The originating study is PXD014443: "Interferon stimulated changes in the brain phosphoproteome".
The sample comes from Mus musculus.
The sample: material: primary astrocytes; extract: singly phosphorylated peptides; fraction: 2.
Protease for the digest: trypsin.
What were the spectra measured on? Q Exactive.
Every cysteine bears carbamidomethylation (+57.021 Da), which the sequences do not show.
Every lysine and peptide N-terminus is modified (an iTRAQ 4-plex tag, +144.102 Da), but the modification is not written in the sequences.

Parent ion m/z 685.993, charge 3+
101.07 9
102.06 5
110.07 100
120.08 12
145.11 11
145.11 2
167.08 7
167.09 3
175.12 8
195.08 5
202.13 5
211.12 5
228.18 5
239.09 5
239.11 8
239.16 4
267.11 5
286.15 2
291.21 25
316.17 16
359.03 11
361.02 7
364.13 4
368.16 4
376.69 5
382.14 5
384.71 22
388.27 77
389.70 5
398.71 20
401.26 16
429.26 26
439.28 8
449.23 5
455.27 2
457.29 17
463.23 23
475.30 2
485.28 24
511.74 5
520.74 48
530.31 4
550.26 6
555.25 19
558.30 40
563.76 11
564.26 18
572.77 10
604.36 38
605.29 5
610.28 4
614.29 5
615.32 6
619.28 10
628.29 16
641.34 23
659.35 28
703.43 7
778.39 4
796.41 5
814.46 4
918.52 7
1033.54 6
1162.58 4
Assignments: 291.21 y1 +K, 388.27 y2 +P, 202.13 b1 +G, 316.17 b2 +N, 429.26 b3 +L, 558.30 b4 +E, 659.35 b5 +T, 796.41 b6 +H, 398.71 b6²⁺, 463.23 b7²⁺ +E, 520.74 b8²⁺ +D, 564.26 b9²⁺ +S, 628.29 b10²⁺ +Q, 457.29 y3-H3PO4, 604.36 y4-H3PO4, 703.43 y5-H3PO4, 918.52 y7-H3PO4, 1033.54 y8-H3PO4, 1162.58 y9-H3PO4, 641.34 b5-H2O, 778.39 b6-H2O, 389.70 b6-H2O²⁺, 511.74 b8-H2O²⁺, 555.25 b9-H2O²⁺, 619.28 b10-H2O²⁺, 401.26 a3, 530.31 a4, 211.12 internal TH-CO, 239.11 internal TH, 267.11 internal HE, 364.13 internal HED-H2O, 368.16 internal ETH, 382.14 internal HED, 101.07 Q immonium, 102.06 E immonium, 110.07 H immonium, 120.08 F immonium, 145.11 cleaved tag
Best match: GNLETHEDSQVFS(ph)PK (confidence 0.99)
Molecular formula: C80[13C]6H135N22[15N]2O32P
Calculated mass: 2054.9554 Da
Explained intensity: 79%
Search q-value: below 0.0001
Protein match: Zinc finger CCCH domain-containing protein 13 (Zc3h13, E9Q784)
Protein positions: 1057-1071
Protein's organism: Mus musculus
Measured neutral mass: 2054.957 Da